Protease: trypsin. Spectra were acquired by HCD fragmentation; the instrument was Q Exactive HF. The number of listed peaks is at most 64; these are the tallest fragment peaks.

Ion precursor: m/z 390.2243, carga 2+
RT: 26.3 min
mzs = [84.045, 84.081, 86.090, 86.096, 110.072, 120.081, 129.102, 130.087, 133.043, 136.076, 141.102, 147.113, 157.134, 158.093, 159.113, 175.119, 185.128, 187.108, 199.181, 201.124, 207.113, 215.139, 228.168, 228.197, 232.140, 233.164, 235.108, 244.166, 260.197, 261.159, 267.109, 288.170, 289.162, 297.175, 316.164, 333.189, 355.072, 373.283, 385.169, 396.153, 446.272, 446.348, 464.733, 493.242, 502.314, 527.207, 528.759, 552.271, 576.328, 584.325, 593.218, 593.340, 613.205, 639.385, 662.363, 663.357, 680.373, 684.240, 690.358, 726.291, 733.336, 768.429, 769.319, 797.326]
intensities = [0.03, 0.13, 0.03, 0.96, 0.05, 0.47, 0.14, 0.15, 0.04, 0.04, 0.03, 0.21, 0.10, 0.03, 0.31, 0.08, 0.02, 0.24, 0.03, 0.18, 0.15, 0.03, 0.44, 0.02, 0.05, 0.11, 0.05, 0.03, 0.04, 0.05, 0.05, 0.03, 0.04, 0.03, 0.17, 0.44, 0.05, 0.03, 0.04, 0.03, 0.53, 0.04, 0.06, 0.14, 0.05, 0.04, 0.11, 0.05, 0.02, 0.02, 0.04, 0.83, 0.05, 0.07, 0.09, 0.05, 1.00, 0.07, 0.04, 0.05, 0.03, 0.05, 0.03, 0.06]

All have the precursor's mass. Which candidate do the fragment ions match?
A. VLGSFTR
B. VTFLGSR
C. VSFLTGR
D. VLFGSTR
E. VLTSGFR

C, sequence VSFLTGR. Totals of matched b and y ions: 2 for A, 3 for B, 8 for C, 2 for D and 2 for E.

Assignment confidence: 99%
Assigned peaks: 86.096 is imm. L/I, 120.081 is imm. F, 158.093 is y1-NH3, 159.113 is a2, 175.119 is y1, 187.108 is b2, 207.113 is internal SF-CO, 215.139 is internal LT, 232.140 is y2, 233.164 is internal FL-CO, 235.108 is internal SF, 261.159 is internal FL, 288.170 is y5-H2O++, 297.175 is y5++, 316.164 is b3-H2O, 333.189 is y3, 446.272 is y4, 593.340 is y5, 662.363 is y6-H2O, 680.373 is y6
Likely also present: IAGC(+57.02)EHELLK (3+, m/z 390.54): 147.113 is y1, 185.128 is b2, 260.197 is y2, 373.283 is y3, 639.385 is y5, 768.429 is y6, 797.326 is b7